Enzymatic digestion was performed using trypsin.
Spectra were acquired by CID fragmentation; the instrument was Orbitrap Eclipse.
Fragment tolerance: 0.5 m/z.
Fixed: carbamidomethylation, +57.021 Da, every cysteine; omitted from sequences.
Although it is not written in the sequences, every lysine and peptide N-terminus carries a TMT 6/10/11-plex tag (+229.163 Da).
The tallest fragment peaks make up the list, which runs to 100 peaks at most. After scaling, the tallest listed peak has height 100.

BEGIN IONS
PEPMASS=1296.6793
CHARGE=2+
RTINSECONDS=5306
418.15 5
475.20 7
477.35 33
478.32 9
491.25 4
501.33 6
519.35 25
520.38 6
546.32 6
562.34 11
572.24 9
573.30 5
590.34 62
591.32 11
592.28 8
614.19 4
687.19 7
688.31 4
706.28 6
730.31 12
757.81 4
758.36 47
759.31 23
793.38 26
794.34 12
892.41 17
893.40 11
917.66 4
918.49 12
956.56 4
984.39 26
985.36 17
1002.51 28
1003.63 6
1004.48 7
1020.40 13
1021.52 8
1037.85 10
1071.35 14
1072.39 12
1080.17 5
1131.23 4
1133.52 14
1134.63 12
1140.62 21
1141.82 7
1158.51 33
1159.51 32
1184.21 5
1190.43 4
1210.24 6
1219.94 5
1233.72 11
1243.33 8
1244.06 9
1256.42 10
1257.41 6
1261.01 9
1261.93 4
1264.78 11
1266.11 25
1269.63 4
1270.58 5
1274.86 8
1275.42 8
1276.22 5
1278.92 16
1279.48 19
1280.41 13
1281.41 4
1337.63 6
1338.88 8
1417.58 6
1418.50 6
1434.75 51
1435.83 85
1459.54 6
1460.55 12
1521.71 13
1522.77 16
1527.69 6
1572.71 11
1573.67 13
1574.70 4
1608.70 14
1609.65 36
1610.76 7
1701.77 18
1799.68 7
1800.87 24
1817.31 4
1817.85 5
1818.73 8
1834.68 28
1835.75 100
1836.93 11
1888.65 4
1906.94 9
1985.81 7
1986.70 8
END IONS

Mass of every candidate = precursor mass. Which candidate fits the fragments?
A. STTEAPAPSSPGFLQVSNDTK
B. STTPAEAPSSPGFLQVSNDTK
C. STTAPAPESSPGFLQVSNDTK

Answer: C
b and y ions that find a matching peak: 21 for A, 22 for B and 27 for C.

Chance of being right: 99%
Fragment assignments: b2 418.15, y2 477.35, y2 iso1 478.32, a3 491.25, b3-H2O 501.33, b3 519.35, b3 iso1 520.38, a4 562.34, b4-H2O 572.24, b4 590.34, b4 iso1 591.32, b5 687.19, y4 706.28, a6 730.31, b6 758.36, b6 iso1 759.31, y5 793.38, y5 iso1 794.34, y6 892.41, y6 iso1 893.40, a8 956.56, b8 984.39, b8 iso1 985.36, y7-H2O or y17 2+ 1002.51, y7 1020.40, y7 iso1 1021.52, y18 2+ 1037.85, b9 1071.35, b9 iso1 1072.39, y8 1133.52, y8 iso1 1134.63, b10-H2O 1140.62, b10-H2O iso1 1141.82, b10 1158.51, y10 1337.63, y11-NH3 1417.58, y11-NH3 iso1 1418.50, y11 1434.75, b13 1459.54, y12 1521.71, b14 1572.71, y13 1608.70, b16 1799.68, y15-NH3 1817.85, y15 1834.68, y17-NH3 1985.81, y17-NH3 iso1 1986.70